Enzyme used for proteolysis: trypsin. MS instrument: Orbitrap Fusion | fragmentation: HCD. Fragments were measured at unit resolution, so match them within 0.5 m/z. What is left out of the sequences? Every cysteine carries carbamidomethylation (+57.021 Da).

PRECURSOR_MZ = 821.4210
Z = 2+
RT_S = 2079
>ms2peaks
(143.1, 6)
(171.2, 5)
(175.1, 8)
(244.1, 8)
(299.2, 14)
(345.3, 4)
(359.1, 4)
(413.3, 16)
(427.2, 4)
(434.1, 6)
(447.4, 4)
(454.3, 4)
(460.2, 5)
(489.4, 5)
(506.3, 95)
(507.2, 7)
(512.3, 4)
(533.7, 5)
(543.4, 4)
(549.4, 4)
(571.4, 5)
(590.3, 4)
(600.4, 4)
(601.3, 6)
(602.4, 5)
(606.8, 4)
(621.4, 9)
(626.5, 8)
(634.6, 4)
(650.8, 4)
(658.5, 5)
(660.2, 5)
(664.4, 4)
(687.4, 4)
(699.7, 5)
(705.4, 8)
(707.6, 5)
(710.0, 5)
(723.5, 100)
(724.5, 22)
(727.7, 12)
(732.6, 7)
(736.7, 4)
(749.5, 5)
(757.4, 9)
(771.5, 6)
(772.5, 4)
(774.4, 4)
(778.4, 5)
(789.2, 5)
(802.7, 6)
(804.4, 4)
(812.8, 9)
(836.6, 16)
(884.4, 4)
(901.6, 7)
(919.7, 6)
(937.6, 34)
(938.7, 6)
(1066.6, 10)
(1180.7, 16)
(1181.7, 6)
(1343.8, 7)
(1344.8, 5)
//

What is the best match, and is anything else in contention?
VAQYNETLPGGVTHR (confidence 99%)

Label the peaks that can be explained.
723.5 -> y7, 937.6 -> y9, 724.5 -> y7 isotope, 1180.7 -> y11, 836.6 -> y8, 413.3 -> y3, 299.2 -> b3, 1066.6 -> y10, 812.8 -> precursor-H2O^2, 175.1 -> y1, 626.5 -> y6, 705.4 -> b6, 901.6 -> b8-H2O, 1343.8 -> y12, 1181.7 -> y11 isotope, 938.7 -> y9 isotope, 778.4 -> a7, 171.2 -> b2, 1344.8 -> y12 isotope, 512.3 -> y4, 687.4 -> b6-H2O